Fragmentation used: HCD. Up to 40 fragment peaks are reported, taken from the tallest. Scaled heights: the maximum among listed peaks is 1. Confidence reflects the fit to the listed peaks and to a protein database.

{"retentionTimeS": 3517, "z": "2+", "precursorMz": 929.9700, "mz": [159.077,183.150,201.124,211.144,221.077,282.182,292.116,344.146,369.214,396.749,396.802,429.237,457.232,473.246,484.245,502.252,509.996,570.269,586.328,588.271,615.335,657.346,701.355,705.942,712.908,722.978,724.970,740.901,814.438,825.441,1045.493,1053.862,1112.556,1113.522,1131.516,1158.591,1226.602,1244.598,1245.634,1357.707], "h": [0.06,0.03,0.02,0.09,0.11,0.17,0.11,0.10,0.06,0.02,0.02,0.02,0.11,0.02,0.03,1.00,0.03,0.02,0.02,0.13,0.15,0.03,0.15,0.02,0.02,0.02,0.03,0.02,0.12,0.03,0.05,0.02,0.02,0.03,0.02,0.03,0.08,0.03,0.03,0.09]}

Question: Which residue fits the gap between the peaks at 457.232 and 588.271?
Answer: Taking the difference yields 131.039, in agreement with methionine (M), residue mass 131.040.

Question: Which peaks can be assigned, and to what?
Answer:
502.252  y5
282.182  internal PLA
615.335  y6
701.355  b6
588.271  b5
814.438  b7
221.077  y2
292.116  y3
457.232  b4
344.146  b3
211.144  internal LP
1226.602  b11-H2O
369.214  internal PLAS
159.077  internal AS
183.150  internal LP-CO
1113.522  b10-H2O
1158.591  y11
484.245  y5-H2O
1131.516  b10
201.124  a2
429.237  a4
473.246  internal LDLM

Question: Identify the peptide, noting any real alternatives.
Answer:
* DLDLMLLDDSLLPLASD (0.90)